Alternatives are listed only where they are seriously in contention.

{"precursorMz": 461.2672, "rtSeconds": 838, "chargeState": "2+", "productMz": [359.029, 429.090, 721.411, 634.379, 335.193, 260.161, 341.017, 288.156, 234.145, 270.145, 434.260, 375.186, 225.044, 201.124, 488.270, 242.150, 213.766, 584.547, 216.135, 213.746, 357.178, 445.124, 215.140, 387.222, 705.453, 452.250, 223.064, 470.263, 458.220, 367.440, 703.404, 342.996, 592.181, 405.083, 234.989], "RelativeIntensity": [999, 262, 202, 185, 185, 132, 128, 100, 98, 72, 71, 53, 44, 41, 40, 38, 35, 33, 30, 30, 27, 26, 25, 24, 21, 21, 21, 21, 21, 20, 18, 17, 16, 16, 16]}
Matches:
1. K(lac)SSLVTSK: 75%
Neutral mass: 920.520 Da
Annotation: y2 at 234.15; y3 at 335.19; y4 at 434.26; y6 at 634.38; y7 at 721.41; b2 at 288.16; b3 at 375.19; b4 at 488.27; y2-18 at 216.14; y7-18 at 703.40; b2-18 at 270.15; b3-18 at 357.18; b4-18 at 470.26; a2 at 260.16; internal-SSLV at 387.22

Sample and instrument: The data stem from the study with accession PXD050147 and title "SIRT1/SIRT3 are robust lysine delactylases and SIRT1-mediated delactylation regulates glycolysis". The sample derives from Homo sapiens. The sample: strain: HepG2; material: cells; health: hepatoblastoma; genotype: wild type; extract: lysine lactylation peptide enrichment (pan anti-Kla). The digestion used trypsin. For these measurements the instrument was Q Exactive HF and fragmentation was done by HCD.